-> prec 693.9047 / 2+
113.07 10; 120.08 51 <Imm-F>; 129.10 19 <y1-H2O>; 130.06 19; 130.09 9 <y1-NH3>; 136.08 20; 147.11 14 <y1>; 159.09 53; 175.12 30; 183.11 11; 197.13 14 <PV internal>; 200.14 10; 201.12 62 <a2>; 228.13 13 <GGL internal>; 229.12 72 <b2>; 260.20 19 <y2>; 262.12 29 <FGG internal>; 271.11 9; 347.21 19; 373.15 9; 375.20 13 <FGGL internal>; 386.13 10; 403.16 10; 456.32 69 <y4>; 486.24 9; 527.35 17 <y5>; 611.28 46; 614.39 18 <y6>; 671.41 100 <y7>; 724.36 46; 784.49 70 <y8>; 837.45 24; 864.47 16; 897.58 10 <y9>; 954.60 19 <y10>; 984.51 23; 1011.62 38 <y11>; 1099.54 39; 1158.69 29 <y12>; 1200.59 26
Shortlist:
  VEFGGLLGSAPVIK [99%]
Calculated monoisotopic mass: 1385.7919 Da; Precursor mass error: +2.2 ppm; Explained intensity: 61%; Backbone bonds with an ion: 11 of 13; Neutral mass: 1385.795 Da; Order taken from the database: V1-E2, P11-V12
Looks chimeric with: WTDFLISYADR, charge 2, m/z 693.84; its peaks: y1 175.12, b3 403.16, y5 611.28, y6 724.36, y7 837.45, y8 984.51, y9 1099.54, y10 1200.59

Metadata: The enzyme used for digestion was trypsin. Spectra from Orbitrap Exploris 480, fragmentation method HCD.